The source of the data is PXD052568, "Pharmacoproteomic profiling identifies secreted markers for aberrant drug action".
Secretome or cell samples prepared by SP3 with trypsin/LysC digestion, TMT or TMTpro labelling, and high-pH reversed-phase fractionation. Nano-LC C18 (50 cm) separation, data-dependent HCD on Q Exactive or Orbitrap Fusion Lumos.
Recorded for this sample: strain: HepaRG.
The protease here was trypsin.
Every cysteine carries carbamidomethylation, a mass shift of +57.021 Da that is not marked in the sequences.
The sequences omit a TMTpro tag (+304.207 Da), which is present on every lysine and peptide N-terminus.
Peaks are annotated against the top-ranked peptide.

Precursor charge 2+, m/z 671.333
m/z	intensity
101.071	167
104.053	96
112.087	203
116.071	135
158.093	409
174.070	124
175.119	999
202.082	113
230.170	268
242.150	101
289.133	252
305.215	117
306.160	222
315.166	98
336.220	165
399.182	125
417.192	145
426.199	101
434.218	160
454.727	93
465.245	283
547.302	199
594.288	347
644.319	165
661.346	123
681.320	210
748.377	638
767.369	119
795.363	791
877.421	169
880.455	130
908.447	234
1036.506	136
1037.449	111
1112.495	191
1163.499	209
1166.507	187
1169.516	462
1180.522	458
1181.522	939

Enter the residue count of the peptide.
8 residues.

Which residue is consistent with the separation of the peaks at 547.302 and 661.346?
The difference is 114.044, which corresponds to asparagine (N), residue mass 114.043.

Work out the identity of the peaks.
y1 +R at 175.119; y2 +M at 306.160; y3 +Q at 434.218; y4 +L at 547.302; y5 +N at 661.346; y6 +S at 748.377; y7 +E at 877.421; b1 +C at 465.245; b2 +E at 594.288; b3 +S at 681.320; b4 +N at 795.363; b5 +L at 908.447; b6 +Q at 1036.506; y1-NH3 at 158.093; y2-NH3 at 289.133; y3-NH3 at 417.192; y5-NH3 at 644.319; a4 at 767.369; a5 at 880.455; internal SN at 202.082; internal LQ at 242.150; internal SNL at 315.166; immonium Q at 101.071; immonium M at 104.053; immonium R-NH3 at 112.087; cleaved tag at 305.215

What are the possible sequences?
CESNLQMR
Match probability: 0.99

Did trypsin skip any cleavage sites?
No missed sites.

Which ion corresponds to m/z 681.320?
Ion: b3. m/z: 681.320. Corresponds to the first 3 residues (CES), charge 1+.

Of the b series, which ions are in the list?
b1, b2, b3, b4, b5 and b6.

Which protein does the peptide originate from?
Integrin alpha-3 (ITGA3, P26006), residues 621 to 628.